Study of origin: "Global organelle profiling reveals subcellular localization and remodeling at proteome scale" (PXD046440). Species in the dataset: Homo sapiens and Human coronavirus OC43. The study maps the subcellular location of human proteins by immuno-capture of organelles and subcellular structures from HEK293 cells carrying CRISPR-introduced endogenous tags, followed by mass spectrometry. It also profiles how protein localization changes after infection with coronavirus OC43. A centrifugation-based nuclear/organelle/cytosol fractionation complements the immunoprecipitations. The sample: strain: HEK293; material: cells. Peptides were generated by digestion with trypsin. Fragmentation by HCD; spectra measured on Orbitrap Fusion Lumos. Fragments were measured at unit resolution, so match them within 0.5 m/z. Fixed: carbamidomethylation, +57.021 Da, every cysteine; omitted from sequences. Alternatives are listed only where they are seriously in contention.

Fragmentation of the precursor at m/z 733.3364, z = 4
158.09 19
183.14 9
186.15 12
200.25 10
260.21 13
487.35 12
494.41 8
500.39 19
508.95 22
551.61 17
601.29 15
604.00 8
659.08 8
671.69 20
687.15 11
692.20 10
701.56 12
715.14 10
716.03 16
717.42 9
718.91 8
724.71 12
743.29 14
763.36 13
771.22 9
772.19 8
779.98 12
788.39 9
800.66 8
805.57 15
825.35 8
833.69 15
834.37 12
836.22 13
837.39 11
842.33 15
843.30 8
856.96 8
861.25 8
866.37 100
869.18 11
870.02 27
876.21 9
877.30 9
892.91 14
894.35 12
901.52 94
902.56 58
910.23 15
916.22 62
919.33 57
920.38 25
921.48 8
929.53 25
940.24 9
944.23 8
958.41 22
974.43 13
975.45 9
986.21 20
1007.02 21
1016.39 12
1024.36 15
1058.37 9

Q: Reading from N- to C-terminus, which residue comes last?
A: Lysine (K)

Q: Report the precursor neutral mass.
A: Taking the proton mass 1.00728 off the m/z and then multiplying by 4 gives 2929.316 Da.

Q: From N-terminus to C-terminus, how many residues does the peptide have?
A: Its length is 27 residues.

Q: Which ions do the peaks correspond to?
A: y2 +LK = 260.21 | y5 +AGV = 487.35 | y13++ = 716.03 | y14++ +Q = 779.98 | y16++ +GD = 866.37 | y17++ +A = 901.52 | y18++ +L = 958.41 | y25+++ = 916.22 | b2 +NA = 186.15 | b8 = 919.33 | b9 +P = 1016.39 | b9++ = 508.95 | a2 = 158.09 | b13++ or y7 = 687.15 | b8 M+1 = 920.38

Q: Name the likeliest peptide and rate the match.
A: NAFERGEDPLAGDQNDHDM[+15.9949]DSIAGVLK [99%]

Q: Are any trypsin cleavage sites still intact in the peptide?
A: 1 (after R5).

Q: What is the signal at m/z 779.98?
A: m/z 779.98 is due to y14++, that is, the last 14 residues (QNDHDMDSIAGVLK), charge 2+.

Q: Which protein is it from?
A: SLIT-ROBO Rho GTPase-activating protein 2 (SRGAP2, O75044, Homo sapiens), residues 540 to 566.

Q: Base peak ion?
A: The ion at m/z 866.37 is y16++, corresponding to the last 16 residues (GDQNDHDMDSIAGVLK), charge 2+.